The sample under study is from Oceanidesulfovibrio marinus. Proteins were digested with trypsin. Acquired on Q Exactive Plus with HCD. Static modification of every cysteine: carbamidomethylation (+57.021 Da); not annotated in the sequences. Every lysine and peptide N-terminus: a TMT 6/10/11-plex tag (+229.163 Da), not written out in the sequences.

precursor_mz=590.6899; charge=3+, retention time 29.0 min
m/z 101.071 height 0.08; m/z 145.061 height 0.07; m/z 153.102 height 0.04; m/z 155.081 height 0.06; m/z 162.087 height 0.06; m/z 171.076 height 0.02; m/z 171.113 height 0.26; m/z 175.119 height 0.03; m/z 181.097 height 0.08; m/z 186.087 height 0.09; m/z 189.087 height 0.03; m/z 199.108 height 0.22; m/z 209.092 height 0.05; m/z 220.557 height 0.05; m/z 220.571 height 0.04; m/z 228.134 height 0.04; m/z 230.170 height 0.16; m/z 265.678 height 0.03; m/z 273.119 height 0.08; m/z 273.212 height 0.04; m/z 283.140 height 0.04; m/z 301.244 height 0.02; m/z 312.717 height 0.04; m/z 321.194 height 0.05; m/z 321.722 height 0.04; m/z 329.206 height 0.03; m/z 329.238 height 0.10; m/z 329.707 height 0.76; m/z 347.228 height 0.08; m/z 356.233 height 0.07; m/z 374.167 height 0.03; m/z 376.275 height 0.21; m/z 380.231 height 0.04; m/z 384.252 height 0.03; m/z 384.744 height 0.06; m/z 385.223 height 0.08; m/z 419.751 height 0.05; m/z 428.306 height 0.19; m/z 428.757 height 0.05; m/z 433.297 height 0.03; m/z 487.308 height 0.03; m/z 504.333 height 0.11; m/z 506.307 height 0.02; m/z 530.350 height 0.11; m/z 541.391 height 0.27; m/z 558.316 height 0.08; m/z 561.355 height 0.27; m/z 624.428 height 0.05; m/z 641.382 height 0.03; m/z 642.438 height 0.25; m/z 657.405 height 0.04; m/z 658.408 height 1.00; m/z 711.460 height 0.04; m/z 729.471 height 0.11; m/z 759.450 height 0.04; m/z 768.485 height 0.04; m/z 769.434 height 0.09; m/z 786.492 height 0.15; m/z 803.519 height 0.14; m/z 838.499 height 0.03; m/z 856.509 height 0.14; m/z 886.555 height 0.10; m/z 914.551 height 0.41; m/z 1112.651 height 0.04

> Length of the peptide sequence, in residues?
The peptide is 13 residues long.

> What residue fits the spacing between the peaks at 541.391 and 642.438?
For a gap of 101.047, the match is threonine (T), with residue mass 101.048.

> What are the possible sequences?
VVITSGQPTPGQK 0.99

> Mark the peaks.
658.408: y4
329.707: y4++
914.551: b7
561.355: y3
541.391: b3
171.113: internal PT-CO
642.438: b4
199.108: internal PT
376.275: y1
428.306: b2
230.170: whole tag
786.492: b6
856.509: y6
729.471: b5
504.333: y2
329.238: b1
886.555: a7
186.087: internal GQ
273.119: internal SGQ
181.097: internal PT-H2O
101.071: imm(Q)
145.061: internal SG
155.081: internal PG
419.751: y6-H2O++
428.757: y6++
624.428: b4-H2O
321.194: y4-NH3++
711.460: b5-H2O
283.140: internal GQP
759.450: y5
380.231: y5++
1112.651: b9
768.485: b6-H2O
641.382: y4-NH3
487.308: y2-NH3
189.087: internal TS
374.167: internal TSGQ
838.499: y6-H2O
301.244: a1
171.076: internal TS-H2O